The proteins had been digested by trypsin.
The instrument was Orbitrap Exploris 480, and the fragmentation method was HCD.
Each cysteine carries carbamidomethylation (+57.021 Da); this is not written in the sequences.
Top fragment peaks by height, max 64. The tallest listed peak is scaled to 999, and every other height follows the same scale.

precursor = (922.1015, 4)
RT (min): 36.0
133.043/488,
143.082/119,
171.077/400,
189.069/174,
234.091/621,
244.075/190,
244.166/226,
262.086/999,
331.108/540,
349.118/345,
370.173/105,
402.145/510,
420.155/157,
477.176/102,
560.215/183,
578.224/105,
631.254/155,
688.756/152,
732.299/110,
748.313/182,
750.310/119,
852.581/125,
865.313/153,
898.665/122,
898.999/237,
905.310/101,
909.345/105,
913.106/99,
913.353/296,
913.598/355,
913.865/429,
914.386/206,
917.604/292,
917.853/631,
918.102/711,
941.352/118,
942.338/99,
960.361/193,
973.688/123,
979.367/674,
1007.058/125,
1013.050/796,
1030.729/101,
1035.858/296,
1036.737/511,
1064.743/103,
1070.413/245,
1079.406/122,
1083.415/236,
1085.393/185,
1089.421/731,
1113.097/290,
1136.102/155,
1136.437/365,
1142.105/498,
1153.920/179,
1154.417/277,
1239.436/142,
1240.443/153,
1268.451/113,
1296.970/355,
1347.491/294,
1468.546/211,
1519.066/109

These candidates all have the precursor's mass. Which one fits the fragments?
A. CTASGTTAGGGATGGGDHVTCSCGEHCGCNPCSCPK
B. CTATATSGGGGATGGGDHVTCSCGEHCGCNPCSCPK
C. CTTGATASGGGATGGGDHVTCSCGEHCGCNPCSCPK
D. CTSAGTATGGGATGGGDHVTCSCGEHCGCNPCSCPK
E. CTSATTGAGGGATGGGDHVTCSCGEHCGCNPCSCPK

D
In terms of matched b and y ions, the counts are 26 for A, 20 for B, 22 for C, 30 for D and 24 for E.

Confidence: confident, 99%
Annotation:
a1	133.043
a2	234.091
b2-H2O	244.075
y2	244.166
b2	262.086
b3-H2O	331.108
b3	349.118
b4-H2O	402.145
b4	420.155
b5	477.176
b6-H2O	560.215
b6	578.224
b7-H2O	631.254
y11²⁺	688.756
b8-H2O	732.299
y6	748.313
b8	750.310
y24³⁺	898.665
y24³⁺ M+1	898.999
y15²⁺	905.310
prec-H2O⁴⁺	917.604
prec-NH3⁴⁺	917.853
prec-NH3⁴⁺ M+1	918.102
y26³⁺	941.352
y27³⁺	960.361
y28³⁺	979.367
y29³⁺	1013.050
y17²⁺	1035.858
y30³⁺	1036.737
y31³⁺	1070.413
y9	1079.406
y18²⁺	1085.393
y32³⁺	1089.421
y33³⁺	1113.097
y34³⁺	1142.105
y19²⁺	1153.920
y19²⁺ M+1	1154.417
y10	1239.436
y10 M+1	1240.443
y22²⁺	1268.451
y23²⁺	1296.970
y24²⁺	1347.491
y28²⁺	1468.546
y29²⁺	1519.066